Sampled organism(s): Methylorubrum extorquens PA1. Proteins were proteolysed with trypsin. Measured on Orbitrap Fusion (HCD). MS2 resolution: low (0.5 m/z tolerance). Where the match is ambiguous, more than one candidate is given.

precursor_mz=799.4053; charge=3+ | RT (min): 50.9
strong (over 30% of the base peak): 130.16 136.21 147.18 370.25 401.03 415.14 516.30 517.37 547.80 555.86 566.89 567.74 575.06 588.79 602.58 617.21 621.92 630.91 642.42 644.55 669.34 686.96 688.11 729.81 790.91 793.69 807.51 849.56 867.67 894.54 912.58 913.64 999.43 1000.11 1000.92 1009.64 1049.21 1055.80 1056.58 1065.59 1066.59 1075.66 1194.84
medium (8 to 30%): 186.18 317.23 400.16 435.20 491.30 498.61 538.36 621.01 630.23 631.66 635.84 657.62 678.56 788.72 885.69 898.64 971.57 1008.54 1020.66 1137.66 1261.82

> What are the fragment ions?
* 147.18 = y(1)+
* 317.23 = y(3)+
* 516.30 = y(5)+
* 644.55 = y(6)+
* 807.51 = y(7)+
* 1008.54 = y(9)+
* 1065.59 = y(10)+
* 885.69 = y(18)++
* 400.16 = b(7)++
* 912.58 = b(8)+
* 1075.66 = b(9)+
* 538.36 = b(9)++
* 566.89 = b(10)++
* 602.58 = b(11)++
* 630.91 = b(12)++
* 894.54 = b(8)-H2O+
* 657.62 = b(13)-H2O++
* 793.69 = prec-H2O+++
* 136.21 = Imm-Y
* 913.64 = b(8)+ isotope
* 1066.59 = y(10)+ isotope

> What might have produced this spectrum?
MLERPATLYGAGAGSNYQAQGLK (confident, 99%)

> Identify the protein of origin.
2'-deoxycytidine 5'-triphosphate deaminase (KEC54_01770, A0AAX3WFS5), residues 336 to 358 (shared; other genes: 1).

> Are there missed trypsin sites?
Missed sites: 0.

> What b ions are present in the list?
b7, b8, b9, b10, b11 and b12.